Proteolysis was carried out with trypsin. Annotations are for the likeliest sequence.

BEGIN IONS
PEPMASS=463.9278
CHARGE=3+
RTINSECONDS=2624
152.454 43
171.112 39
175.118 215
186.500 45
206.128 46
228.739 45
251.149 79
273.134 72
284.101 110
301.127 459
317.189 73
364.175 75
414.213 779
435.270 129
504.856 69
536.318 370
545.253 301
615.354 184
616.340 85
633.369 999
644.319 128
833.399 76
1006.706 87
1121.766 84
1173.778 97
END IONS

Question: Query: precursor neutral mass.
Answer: 1388.762 Da, calculated as (m/z − 1.00728) × 3.

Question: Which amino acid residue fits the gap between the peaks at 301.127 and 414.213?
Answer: The two peaks differ by 113.086; this matches leucine or isoleucine (L/I), residue mass 113.084.

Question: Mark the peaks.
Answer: {"y1+": 175.118, "y3+": 435.270, "y4+": 536.318, "y5+": 633.369, "y5++": 317.189, "b2+": 301.127, "b3+": 414.213, "b4+": 545.253, "b5+": 644.319, "y5-H2O+": 615.354, "y5-NH3+": 616.340, "HL internal": 251.149}

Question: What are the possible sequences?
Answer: YHLMVLPTFLR
Posterior probability: 99%
Other candidates: nothing close

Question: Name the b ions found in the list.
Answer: b2, b3, b4 and b5.

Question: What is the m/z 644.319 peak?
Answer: The identity of the m/z 644.319 peak is b5+: the first 5 residues (YHLMV), charge 1+.